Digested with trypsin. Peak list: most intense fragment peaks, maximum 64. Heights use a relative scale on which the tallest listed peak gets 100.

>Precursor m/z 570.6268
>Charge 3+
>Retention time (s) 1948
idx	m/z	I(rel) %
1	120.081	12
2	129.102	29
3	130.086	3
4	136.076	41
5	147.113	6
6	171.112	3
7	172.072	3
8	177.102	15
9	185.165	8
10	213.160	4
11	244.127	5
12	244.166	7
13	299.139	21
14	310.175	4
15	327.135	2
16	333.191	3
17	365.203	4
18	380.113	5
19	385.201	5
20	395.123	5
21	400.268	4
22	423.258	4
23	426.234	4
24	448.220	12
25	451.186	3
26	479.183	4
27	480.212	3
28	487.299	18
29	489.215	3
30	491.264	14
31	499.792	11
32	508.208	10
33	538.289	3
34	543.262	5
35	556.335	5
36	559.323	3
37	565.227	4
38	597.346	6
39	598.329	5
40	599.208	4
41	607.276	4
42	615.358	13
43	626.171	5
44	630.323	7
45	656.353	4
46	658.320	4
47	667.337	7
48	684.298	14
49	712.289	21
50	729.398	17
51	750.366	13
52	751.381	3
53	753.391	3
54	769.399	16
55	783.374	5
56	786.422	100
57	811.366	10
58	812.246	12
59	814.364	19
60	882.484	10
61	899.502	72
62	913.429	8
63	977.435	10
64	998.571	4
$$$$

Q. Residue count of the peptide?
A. 15 residues.

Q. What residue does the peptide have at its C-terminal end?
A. K, lysine.

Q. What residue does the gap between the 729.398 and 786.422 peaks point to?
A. Observed 57.024, residue mass 57.021, matched to glycine (G).

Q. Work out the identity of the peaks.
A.
ion	m/z
imm F	120.08
y1-H2O	129.10
y1-NH3	130.09
y1	147.11
int(IG)	171.11
int(GN)	172.07
a2	177.10
int(LV-CO)	185.17
int(LV)	213.16
int(KD)	244.13
y2	244.17
b3	333.19
y6^2	365.20
int(DC(triox)L)	380.11
y7-NH3^2	385.20
int(KDC(triox))	395.12
y3	400.27
b4	448.22
int(DC(triox)LV)	479.18
y4	487.30
y9^2	499.79
int(KDC(triox)L)	508.21
y10^2	556.34
y5-H2O	597.35
y5-NH3	598.33
b5	599.21
y5	615.36
a6	684.30
b6	712.29
y6	729.40
y13^2	753.39
y7-NH3	769.40
a7	783.37
y7	786.42
b7	811.37
y8-NH3	882.48
y8	899.50
y9	998.57

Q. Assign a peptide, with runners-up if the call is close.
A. GFKDC(triox)LVIGNQSRPK (confidence 90%)